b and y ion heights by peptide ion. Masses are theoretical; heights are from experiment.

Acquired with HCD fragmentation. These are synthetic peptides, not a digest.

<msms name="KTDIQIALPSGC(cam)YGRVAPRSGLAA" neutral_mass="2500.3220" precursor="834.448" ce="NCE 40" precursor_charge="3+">
<mz_array>161.0921 173.0921 230.1499 345.1768 586.3195 671.3835 742.4206 770.4407 809.9095 866.4516 901.9702 958.5122 1022.5414 1079.0835</mz_array>
<intensity_array>17 21 18 37 23 21 31 20 86 78 100 44 40 18</intensity_array>
<ion>"y2" "b3^2" "b2" "b3" "b5" "y7" "y8" "b7" "y16^2" "y17^2" "y18^2" "y19^2" "y20^2" "y21^2"</ion>
</msms>

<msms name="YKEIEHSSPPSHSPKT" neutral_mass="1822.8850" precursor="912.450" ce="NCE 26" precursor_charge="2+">
<mz_array>248.1605 292.1656 345.2133 421.2082 432.2453 534.2922 569.3042 581.2860 663.3348 702.3493 740.3468 766.8706 800.3937 850.4418 852.9207 887.4258 937.4738 974.4578 1024.5059 1071.5105 1161.5647 1290.6073 1392.6543 1479.6863</mz_array>
<intensity_array>8 21 79 18 48 17 8 8 31 10 17 38 43 100 75 27 44 59 47 10 45 33 31 48</intensity_array>
<ion>"y2" "b2" "y3" "b3" "y4" "b4" "y5" "y11^2" "b5" "y13^2" "b13^2" "y14^2" "b6" "y8" "b15^2" "b7" "y9" "b8" "y10" "b9" "y11" "y12" "b12" "b13"</ion>
</msms>

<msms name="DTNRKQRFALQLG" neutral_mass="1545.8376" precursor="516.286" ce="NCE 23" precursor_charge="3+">
<mz_array>189.1234 217.0819 317.1819 450.2439 559.2967 615.3209 615.8387 679.8680 736.4100</mz_array>
<intensity_array>16 1 1 1 1 1 9 100 3</intensity_array>
<ion>"y2" "b2" "y3" "b7^2" "b9^2" "b5" "b10^2" "b11^2" "b12^2"</ion>
</msms>

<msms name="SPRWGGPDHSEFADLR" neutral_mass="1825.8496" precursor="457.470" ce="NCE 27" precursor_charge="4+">
<mz_array>171.1002 175.1190 185.0921 202.1186 237.6372 264.1399 288.2030 292.6506 311.1714 321.1613 330.8229 341.1932 359.8335 369.6877 396.1878 402.8477 403.2299 415.1949 419.2087 427.2012 434.2021 451.8705 474.2671 475.5496 487.7382 495.7307 496.2285 513.8919 527.2725 539.2466 545.2516 548.2622 580.6132 584.2939 593.7780 603.7679 621.3355 622.2888 641.3154 650.7994 677.3022 712.8207 743.8391 750.3781 770.3342 837.4101 853.3951 974.4690 990.4540 1089.4960</mz_array>
<intensity_array>1 7 2 1 2 3 100 4 4 5 4 4 3 1 5 9 37 1 1 3 1 1 22 1 8 12 6 2 2 7 3 15 69 5 17 45 20 11 7 12 28 6 1 7 1 9 4 1 1 1</intensity_array>
<ion>"b3^2" "y1" "b2" "y3^2" "y4^2" "b4^2" "y2" "b5^2" "y5^2" "b6^2" "b9^3" "b3" "b10^3" "b7^2" "y10^3" "b11^3" "y3" "y11^3" "y7^2" "b8^2" "y12^3" "b12^3" "y4" "b13^3" "y8^2" "b9^2" "y13^3" "b14^3" "b4" "b10^2" "y9^2" "y14^3" "y15^3" "b5" "y10^2" "b11^2" "y5" "y11^2" "b6" "y12^2" "b12^2" "b13^2" "y13^2" "y6" "b14^2" "y7" "b8" "y8" "b9" "y9"</ion>
</msms>

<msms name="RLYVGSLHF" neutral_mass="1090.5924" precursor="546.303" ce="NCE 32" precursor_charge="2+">
<mz_array>166.0863 303.1452 416.2292 433.2558 463.7640 532.3242 560.2827 589.3456 659.3511 676.3777 789.4617 822.4145 926.5207</mz_array>
<intensity_array>9 35 2 2 20 3 1 4 3 22 100 1 2</intensity_array>
<ion>"y1" "y2" "y3" "b3" "b8^2" "b4" "y5" "b5" "y6" "b6" "b7" "y7" "b8"</ion>
</msms>

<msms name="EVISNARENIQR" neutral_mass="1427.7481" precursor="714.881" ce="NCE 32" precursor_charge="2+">
<mz_array>175.1190 229.1183 303.1775 342.2024 416.2616 443.7463 500.7678 530.3045 544.2838 600.8258 650.3600 659.3471 770.4155 899.4581 1013.5010 1126.5851 1254.6437</mz_array>
<intensity_array>100 78 14 13 9 14 8 40 12 19 81 29 14 21 15 30 69</intensity_array>
<ion>"y1" "b2" "y2" "b3" "y3" "y7^2" "y8^2" "y4" "y9^2" "y10^2" "y11^2" "y5" "b7" "b8" "b9" "b10" "b11"</ion>
</msms>